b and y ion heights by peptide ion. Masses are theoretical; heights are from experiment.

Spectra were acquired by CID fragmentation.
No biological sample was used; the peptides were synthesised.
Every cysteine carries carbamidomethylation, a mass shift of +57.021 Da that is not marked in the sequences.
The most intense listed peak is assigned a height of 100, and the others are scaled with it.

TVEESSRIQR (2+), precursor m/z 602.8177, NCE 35
175.119 11 y1
201.123 13 b2
303.178 12 y2
330.166 7 b3
373.717 70 y6²⁺
395.190 2 b7²⁺
416.262 29 y3
438.238 100 y7²⁺
459.209 4 b4
502.760 27 y8²⁺
515.762 2 b9²⁺
546.241 3 b5
552.294 12 y9²⁺
572.363 21 y4
659.395 3 y5
746.427 6 y6
789.374 22 b7
875.469 4 y7
902.458 12 b8
1004.512 7 y8
1030.516 65 b9

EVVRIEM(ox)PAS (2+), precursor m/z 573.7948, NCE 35
229.118 2 b2
274.140 32 y3
299.190 1 b5²⁺
328.187 2 b3
410.205 1 y7²⁺
421.175 12 y4
437.229 5 b7²⁺
459.739 5 y8²⁺
484.288 5 b4
485.755 9 b8²⁺
509.273 4 y9²⁺
521.273 100 b9²⁺
550.218 8 y5
597.372 3 b5
663.302 2 y6
726.414 14 b6
819.403 4 y7
873.450 69 b7
918.471 3 y8

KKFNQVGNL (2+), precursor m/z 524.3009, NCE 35
246.145 16 y2
257.197 11 b2
303.166 19 y3
373.221 7 b6²⁺
402.235 31 y4
404.266 19 b3
458.754 72 b8²⁺
460.253 10 y8²⁺
518.309 16 b4
530.293 3 y5
644.336 16 y6
646.367 40 b5
745.436 100 b6
791.405 22 y7
802.457 36 b7
916.500 7 b8
919.500 28 y8

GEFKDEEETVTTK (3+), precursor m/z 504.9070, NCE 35
187.071 13 b2
248.160 2 y2
275.166 2 y5²⁺
334.140 2 b3
339.687 2 y6²⁺
349.208 9 y3
404.208 3 y7²⁺
418.177 6 b7²⁺
448.277 8 y4
468.730 2 y8²⁺
482.698 8 b8²⁺
533.222 4 b9²⁺
549.324 16 y5
582.756 3 b10²⁺
590.291 7 y10²⁺
633.280 1 b11²⁺
663.825 100 y11²⁺
678.367 9 y6
706.304 3 b6
835.347 4 b7
964.389 2 b8

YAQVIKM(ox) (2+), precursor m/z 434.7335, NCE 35
166.053 20 y1
235.108 47 b2
294.148 39 y2
317.683 33 y5²⁺
353.202 3 y6²⁺
363.166 42 b3
407.232 100 y3
462.235 28 b4
506.301 78 y4
575.319 41 b5
634.359 83 y5
703.414 14 b6
705.396 13 y6

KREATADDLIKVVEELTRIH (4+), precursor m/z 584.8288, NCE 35
213.135 2 y3²⁺
243.145 9 b4²⁺
258.136 2 b7³⁺
263.658 4 y4²⁺
269.161 7 y2
285.203 4 b2
293.669 1 b5²⁺
299.831 3 y7³⁺
320.200 16 y5²⁺
329.188 5 b6²⁺
365.877 7 y9³⁺
371.868 3 b10³⁺
384.722 12 y6²⁺
386.701 14 b7²⁺
408.575 5 y10³⁺
414.246 4 b3
425.262 15 y3
444.215 25 b8²⁺
446.270 6 y11³⁺
447.589 7 b12³⁺
449.243 7 y7²⁺
480.612 5 b13³⁺
483.964 23 y12³⁺
485.283 11 b4
498.777 9 y8²⁺
500.757 24 b9²⁺
522.307 44 y13³⁺
523.626 11 b14³⁺
526.310 93 y4
548.311 37 y9²⁺
557.299 42 b10²⁺
560.649 16 y14³⁺
566.640 42 b15³⁺
604.335 25 b16³⁺
612.359 42 y10²⁺
618.011 3 y16³⁺
621.346 12 b11²⁺
638.018 6 b17³⁺
639.394 35 y5
641.690 4 y17³⁺
657.368 13 b6
668.901 40 y11²⁺
670.880 24 b12²⁺
684.704 16 y18³⁺
690.051 100 b18³⁺
720.414 16 b13²⁺
725.443 17 y12²⁺
727.746 41 b19³⁺
736.738 11 y19³⁺
768.436 27 y6
772.395 26 b7
782.956 26 y13²⁺
784.936 33 b14²⁺
840.470 27 y14²⁺
849.457 57 b15²⁺
875.989 6 y15²⁺
887.422 15 b8
897.479 18 y7
905.999 4 b16²⁺
926.512 5 y16²⁺
956.523 3 b17²⁺
996.547 8 y8
1000.506 8 b9
1026.552 2 y18²⁺
1034.573 2 b18²⁺
1095.616 4 y9
1113.590 12 b10

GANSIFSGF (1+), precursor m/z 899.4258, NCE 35
330.141 6 b4
443.225 25 b5
457.208 15 y4
570.292 20 y5
590.293 35 b6
657.324 8 y6
677.325 40 b7
734.347 100 b8
771.367 9 y7
842.404 3 y8

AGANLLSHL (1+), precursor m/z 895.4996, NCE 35
269.161 4 y2
356.193 21 y3
427.230 3 b5
469.277 12 y4
540.314 6 b6
582.361 14 y5
627.346 8 b7
696.404 7 y6
764.405 100 b8
767.441 8 y7
824.462 5 y8